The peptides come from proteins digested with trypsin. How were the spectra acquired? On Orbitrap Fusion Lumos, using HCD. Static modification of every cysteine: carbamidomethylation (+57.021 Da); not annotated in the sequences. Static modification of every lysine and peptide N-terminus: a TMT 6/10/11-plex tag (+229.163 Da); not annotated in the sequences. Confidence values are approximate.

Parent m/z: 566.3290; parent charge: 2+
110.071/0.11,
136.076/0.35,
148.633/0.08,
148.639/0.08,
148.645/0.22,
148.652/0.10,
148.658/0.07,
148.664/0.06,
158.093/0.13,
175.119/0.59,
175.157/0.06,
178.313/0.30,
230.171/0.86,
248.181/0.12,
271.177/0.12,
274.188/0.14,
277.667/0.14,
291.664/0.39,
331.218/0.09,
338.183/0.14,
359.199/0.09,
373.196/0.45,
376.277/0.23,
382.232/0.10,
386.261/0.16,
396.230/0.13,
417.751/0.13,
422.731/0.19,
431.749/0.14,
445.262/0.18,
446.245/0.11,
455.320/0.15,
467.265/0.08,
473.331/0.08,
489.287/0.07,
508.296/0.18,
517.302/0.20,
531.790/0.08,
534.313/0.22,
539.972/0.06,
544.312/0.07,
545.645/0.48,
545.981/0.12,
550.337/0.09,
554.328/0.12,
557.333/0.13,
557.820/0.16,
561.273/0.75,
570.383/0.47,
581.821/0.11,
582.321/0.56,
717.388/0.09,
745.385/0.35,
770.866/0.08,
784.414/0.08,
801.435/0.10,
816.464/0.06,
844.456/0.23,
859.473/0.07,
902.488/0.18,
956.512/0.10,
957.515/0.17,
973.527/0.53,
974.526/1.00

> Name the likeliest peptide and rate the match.
TNHYVLR [0.99]

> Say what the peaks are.
y1+ 175.119; y4+ 550.337; y6+ 801.435; b1+ 331.218; b2+ 445.262; b3+ 582.321; b4+ 745.385; b4++ 373.196; b5+ 844.456; b5++ 422.731; y1-NH3+ 158.093; y2-NH3+ 271.177; y6-NH3+ 784.414; a3+ 554.328; a4+ 717.388; a5+ 816.464; precursor-NH3++ 557.820; H immonium 110.071; Y immonium 136.076; whole tag 230.171